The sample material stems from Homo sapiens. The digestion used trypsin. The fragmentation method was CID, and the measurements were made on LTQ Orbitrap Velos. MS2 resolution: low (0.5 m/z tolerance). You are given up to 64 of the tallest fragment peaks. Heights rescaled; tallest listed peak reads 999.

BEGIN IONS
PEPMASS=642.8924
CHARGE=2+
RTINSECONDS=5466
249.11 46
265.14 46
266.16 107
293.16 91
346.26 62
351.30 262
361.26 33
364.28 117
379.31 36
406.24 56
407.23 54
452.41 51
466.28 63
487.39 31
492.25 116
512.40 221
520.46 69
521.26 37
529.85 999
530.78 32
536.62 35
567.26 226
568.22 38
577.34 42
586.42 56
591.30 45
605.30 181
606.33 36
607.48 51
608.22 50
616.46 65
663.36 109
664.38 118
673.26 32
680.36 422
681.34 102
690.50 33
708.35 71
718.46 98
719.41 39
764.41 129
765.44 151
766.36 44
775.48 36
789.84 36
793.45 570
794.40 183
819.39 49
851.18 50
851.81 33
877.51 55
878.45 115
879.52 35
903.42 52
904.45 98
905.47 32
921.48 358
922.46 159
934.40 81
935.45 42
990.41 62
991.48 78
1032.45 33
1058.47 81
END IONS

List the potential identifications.
LIHQLLTDIGR(+6.02) 0.99

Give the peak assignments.
- 351.30: y3
- 466.28: y4
- 567.26: y5
- 680.36: y6
- 793.45: y7
- 921.48: y8
- 1058.47: y9
- 529.85: y9++
- 586.42: y10++
- 364.28: b3
- 492.25: b4
- 605.30: b5
- 718.46: b6
- 819.39: b7
- 934.40: b8
- 663.36: y6-NH3
- 775.48: y7-H2O
- 903.42: y8-H2O
- 904.45: y8-NH3
- 346.26: b3-H2O
- 568.22: y5 isotope
- 606.33: b5 isotope
- 681.34: y6 isotope
- 719.41: b6 isotope
- 794.40: y7 isotope
- 905.47: y8-NH3 isotope
- 922.46: y8 isotope
- 935.45: b8 isotope